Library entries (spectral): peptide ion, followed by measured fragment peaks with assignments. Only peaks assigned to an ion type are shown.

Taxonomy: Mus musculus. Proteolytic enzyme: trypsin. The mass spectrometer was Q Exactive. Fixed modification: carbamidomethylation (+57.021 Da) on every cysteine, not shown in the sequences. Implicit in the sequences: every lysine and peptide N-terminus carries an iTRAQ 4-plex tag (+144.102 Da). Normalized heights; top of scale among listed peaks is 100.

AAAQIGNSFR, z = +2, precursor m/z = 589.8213
112.087 , 15 immonium R-NH3
120.081 , 26 immonium F
145.108 , 98 tag ion
158.092 , 26 y1-NH3
175.119 , 93 y1
188.151 , 35 a1
216.146 , 47 b1
259.188 , 9 a2
287.184 , 33 b2
305.161 , 13 y2-NH3
322.187 , 12 y2
330.226 , 29 a3
358.221 , 68 b3
413.214 , 16 internal QIGN
458.284 , 11 a4
486.279 , 71 b4
506.236 , 11 y4-NH3
563.256 , 9 y5-NH3
580.284 , 52 y5
599.365 , 15 b5
656.384 , 10 b6
693.371 , 39 y6
804.403 , 12 y7-NH3
892.463 , 53 y8
963.501 , 100 y9
ID confidence: secure

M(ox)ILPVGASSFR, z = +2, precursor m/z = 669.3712
120.081 , 8 immonium F
145.108 , 20 tag ion
158.092 , 5 y1-NH3
169.133 , 5 internal PV-CO
175.119 , 25 y1
197.128 , 3 internal PV
254.149 , 4 internal PVG
292.145 , 27 b1
305.160 , 5 y2-NH3
322.187 , 3 y2
325.187 , 5 internal PVGA
341.230 , 18 b2-CH4SO
377.233 , 5 a2
405.229 , 18 b2
409.220 , 3 y3
412.219 , 3 internal PVGAS
454.314 , 14 b3-CH4SO
490.320 , 5 a3
496.252 , 3 y4
518.313 , 10 b3
607.283 , 3 y6-NH3
624.311 , 9 y6
637.374 , 11 precursor-CH4SO++
723.380 , 4 y7
802.419 , 8 y8-H2O
803.406 , 10 y8-NH3
820.431 , 100 y8
916.490 , 4 y9-NH3
933.515 , 24 y9
1046.599 , 20 y10
ID confidence: secure

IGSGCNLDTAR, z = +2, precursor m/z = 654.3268
145.109 , 71 tag ion
158.092 , 10 y1-NH3
173.092 , 5 internal TA
175.119 , 44 y1
217.082 , 4 internal DT
229.129 , 6 y2-NH3
230.198 , 14 a1
246.156 , 11 y2
258.193 , 13 b1
330.179 , 4 y3-NH3
347.203 , 79 y3
374.252 , 4 a3
384.236 , 7 b3-H2O
402.246 , 7 b3
445.205 , 5 y4-NH3
459.268 , 6 b4
462.230 , 8 y4
575.313 , 6 y5
591.303 , 5 a5
619.299 , 7 b5
672.330 , 4 y6-NH3
689.360 , 7 y6
733.343 , 20 b6
818.432 , 4 a7
846.427 , 5 b7
849.388 , 5 y7
906.409 , 13 y8
961.453 , 13 b8
993.441 , 12 y9
1032.452 , 5 y10-H2O
1033.438 , 7 y10-NH3
1050.463 , 100 y10
ID confidence: secure